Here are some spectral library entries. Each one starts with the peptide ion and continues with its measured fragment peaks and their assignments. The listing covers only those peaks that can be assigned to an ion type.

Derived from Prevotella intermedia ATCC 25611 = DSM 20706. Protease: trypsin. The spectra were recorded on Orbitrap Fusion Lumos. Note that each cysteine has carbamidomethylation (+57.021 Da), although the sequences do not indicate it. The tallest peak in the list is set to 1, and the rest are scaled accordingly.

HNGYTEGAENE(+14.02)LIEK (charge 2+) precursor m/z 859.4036
x 110.071 | intensity 1.00 | assignment imm(H)
x 129.102 | intensity 0.17 | assignment y1-H2O+
x 130.086 | intensity 0.14 | assignment y1-NH3+
x 136.075 | intensity 0.08 | assignment imm(Y)
x 147.112 | intensity 0.29 | assignment y1+
x 224.114 | intensity 0.07 | assignment a2+
x 235.082 | intensity 0.20 | assignment b2-NH3+
x 243.134 | intensity 0.07 | assignment internal-IE
x 244.092 | intensity 0.08 | assignment internal-EN
x 252.109 | intensity 0.89 | assignment b2+
x 258.108 | intensity 0.07 | assignment internal-NE(+14.02)
x 258.145 | intensity 0.46 | assignment y2-H2O+
x 276.155 | intensity 0.38 | assignment y2+
x 291.120 | intensity 0.13 | assignment b3-H2O+
x 309.130 | intensity 0.11 | assignment b3+
x 335.135 | intensity 0.09 | assignment internal-NGY
x 371.193 | intensity 0.08 | assignment internal-NE(+14.02)L
x 389.239 | intensity 0.26 | assignment y3+
x 444.199 | intensity 0.14 | assignment a4+
x 472.194 | intensity 0.15 | assignment b4+
x 502.324 | intensity 0.19 | assignment y4+
x 573.242 | intensity 0.08 | assignment b5+
x 600.235 | intensity 0.12 | assignment b11-NH3++
x 608.748 | intensity 0.40 | assignment b11++
x 645.383 | intensity 0.06 | assignment y5+
x 684.275 | intensity 0.08 | assignment b6-H2O+
x 702.284 | intensity 0.15 | assignment b6+
x 759.305 | intensity 0.12 | assignment b7+
x 759.425 | intensity 0.14 | assignment y6+
x 830.344 | intensity 0.16 | assignment b8+
x 850.397 | intensity 0.08 | assignment precursor-H2O++
x 850.894 | intensity 0.27 | assignment precursor-NH3++
x 888.465 | intensity 0.09 | assignment y7+
x 959.386 | intensity 0.32 | assignment b9+
x 959.496 | intensity 0.06 | assignment y8+
x 1016.528 | intensity 0.26 | assignment y9+
x 1056.406 | intensity 0.10 | assignment b10-NH3+
x 1073.428 | intensity 0.54 | assignment b10+
x 1145.569 | intensity 0.17 | assignment y10+
x 1188.490 | intensity 0.08 | assignment a11+
x 1198.473 | intensity 0.08 | assignment b11-H2O+
x 1199.463 | intensity 0.14 | assignment b11-NH3+
x 1216.485 | intensity 0.56 | assignment b11+
x 1246.617 | intensity 0.25 | assignment y11+
x 1301.573 | intensity 0.12 | assignment a12+
x 1311.556 | intensity 0.07 | assignment b12-H2O+
x 1312.551 | intensity 0.09 | assignment b12-NH3+
x 1329.570 | intensity 0.38 | assignment b12+
x 1409.668 | intensity 0.06 | assignment y12+
x 1442.653 | intensity 0.11 | assignment b13+
x 1466.701 | intensity 0.26 | assignment y13+
x 1571.693 | intensity 0.09 | assignment b14+
x 1580.740 | intensity 0.16 | assignment y14+
Confidence in the match: fairly high, 90%